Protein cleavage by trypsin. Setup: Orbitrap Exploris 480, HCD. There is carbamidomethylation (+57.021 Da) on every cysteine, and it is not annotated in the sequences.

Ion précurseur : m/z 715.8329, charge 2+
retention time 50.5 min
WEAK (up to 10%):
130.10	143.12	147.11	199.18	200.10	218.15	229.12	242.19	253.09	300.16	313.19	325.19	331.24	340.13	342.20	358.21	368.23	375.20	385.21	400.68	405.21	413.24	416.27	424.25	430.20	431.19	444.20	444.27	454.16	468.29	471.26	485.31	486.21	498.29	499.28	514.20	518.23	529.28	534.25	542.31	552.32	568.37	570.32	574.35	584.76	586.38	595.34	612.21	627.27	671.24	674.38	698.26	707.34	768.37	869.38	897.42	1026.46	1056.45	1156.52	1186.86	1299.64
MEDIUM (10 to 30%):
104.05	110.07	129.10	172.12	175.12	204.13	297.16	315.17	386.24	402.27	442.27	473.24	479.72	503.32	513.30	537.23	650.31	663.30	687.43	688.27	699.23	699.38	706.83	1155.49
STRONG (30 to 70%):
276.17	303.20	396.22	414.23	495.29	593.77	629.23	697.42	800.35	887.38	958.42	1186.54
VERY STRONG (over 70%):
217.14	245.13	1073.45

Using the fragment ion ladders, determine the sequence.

Precursor record: m/z 715.8329 | charge 2+ | neutral mass 1429.651 Da.

y series read C-terminus first; origin at water plus a proton (19.018):
y1 175.12: +156.10 = R
y2 276.17: +101.05 = T
y3 405.21: +129.04 = E
y4 534.25: +129.04 = E
y5 663.30: +129.05 = E
y6 800.35: +137.05 = H
y7 887.38: +87.03 = S
y8 958.42: +71.04 = A
y9 1073.45: +115.03 = D
y10 1186.54: +113.09 = L/I
From: last y ion; to: whole peptide (MH+); difference: 244.12 = possibly F + P, or L/I + M (order not shown)

The b ladder begins at 1.007 (a proton) and is read from the N-terminus:
b2 245.13: +244.12 = possibly F + P, or L/I + M (order not shown)
b3 358.21: +113.08 = L/I
b4 473.24: +115.03 = D
b 768.37: +295.13 = a gap, left open
b 897.42: +129.05 = E
b 1026.46: +129.04 = E
b 1155.49: +129.03 = E
How far from the last b ion to MH+ minus water? 257.16 = possibly R + T (order not shown)

Result: (244.12 Da)LDASHEEETR, incomplete where a mass is shown. Mass does not tell L from I, so L stands for either.

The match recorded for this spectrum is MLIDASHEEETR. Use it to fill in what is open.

244.12 = ML (calculated 244.125)
The peptide's calculated mass is 1429.651 Da.

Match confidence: almost certain
Marked peaks:
y1	175.12
y2	276.17
y3	405.21
y4	534.25
y5	663.30
y6	800.35
y6^2+	400.68
y7	887.38
y7^2+	444.20
y8	958.42
y8^2+	479.72
y9	1073.45
y9^2+	537.23
y10	1186.54
y10^2+	593.77
y11^2+	650.31
b2	245.13
b3	358.21
b4	473.24
b7	768.37
b8	897.42
b9	1026.46
b10	1155.49
y7-H2O	869.38
y10-H2O^2+	584.76
a2	217.14
prec-H2O^2+	706.83
internal-ID	229.12
internal-IDA	300.16
internal-LID	342.20
internal-LIDA	413.24
imm(M)	104.05
imm(H)	110.07